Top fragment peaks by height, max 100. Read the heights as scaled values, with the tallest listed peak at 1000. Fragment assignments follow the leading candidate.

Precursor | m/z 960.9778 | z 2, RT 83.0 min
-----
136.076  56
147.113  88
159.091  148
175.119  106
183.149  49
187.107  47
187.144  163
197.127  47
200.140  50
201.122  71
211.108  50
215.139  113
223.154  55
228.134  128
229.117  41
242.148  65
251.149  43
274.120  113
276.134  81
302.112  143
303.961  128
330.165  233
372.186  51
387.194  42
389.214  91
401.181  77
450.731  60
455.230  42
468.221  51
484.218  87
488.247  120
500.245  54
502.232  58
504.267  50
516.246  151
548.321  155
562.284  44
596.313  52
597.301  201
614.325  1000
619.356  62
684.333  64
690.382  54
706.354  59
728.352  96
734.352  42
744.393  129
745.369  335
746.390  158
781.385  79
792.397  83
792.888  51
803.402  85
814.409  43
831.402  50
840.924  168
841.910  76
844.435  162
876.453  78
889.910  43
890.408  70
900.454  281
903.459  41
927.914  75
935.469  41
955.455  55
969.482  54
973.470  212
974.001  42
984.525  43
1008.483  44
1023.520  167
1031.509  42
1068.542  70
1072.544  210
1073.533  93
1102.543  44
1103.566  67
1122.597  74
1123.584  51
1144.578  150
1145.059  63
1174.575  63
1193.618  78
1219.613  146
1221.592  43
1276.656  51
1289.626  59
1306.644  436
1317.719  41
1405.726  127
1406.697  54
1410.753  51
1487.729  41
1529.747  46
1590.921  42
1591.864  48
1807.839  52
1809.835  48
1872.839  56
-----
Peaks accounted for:
147.11  y1
389.21  y3
614.33  y5
745.37  y6
844.44  y7
973.47  y8
1072.54  y9
1219.61  y10
1306.64  y11
1405.73  y12
215.14  b2
330.17  b3
516.25  b4
372.19  y3-NH3
500.25  y4-NH3
197.13  b2-H2O
597.30  b5-H2O
684.33  b6-H2O
831.40  b7-H2O
1289.63  b11-H2O
187.14  a2
488.25  a4
187.11  int. VS
201.12  int. ID-CO
229.12  int. ID
274.12  int. DW-CO
302.11  int. DW
401.18  int. DWV
468.22  int. PQNQ
159.09  imm. W
Sequence: TIDWVSFVEVMPQNQK (99%)
Chemical formula: C87H133N21O26S | Backbone bonds with an ion: 12 of 15 | Protein match: ATP synthase peripheral stalk subunit d, mitochondrial (Atp5pd, Q9DCX2) | Organism: Mus musculus | Neutral mass: 1919.941 Da

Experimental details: Source organism: Mus musculus. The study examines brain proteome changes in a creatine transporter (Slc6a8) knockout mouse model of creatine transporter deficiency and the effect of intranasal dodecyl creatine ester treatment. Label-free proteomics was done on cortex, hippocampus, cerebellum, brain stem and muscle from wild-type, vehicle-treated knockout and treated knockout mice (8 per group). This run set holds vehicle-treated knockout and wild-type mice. Proteins were proteolysed with trypsin. Data were collected with HCD fragmentation on Q Exactive HF.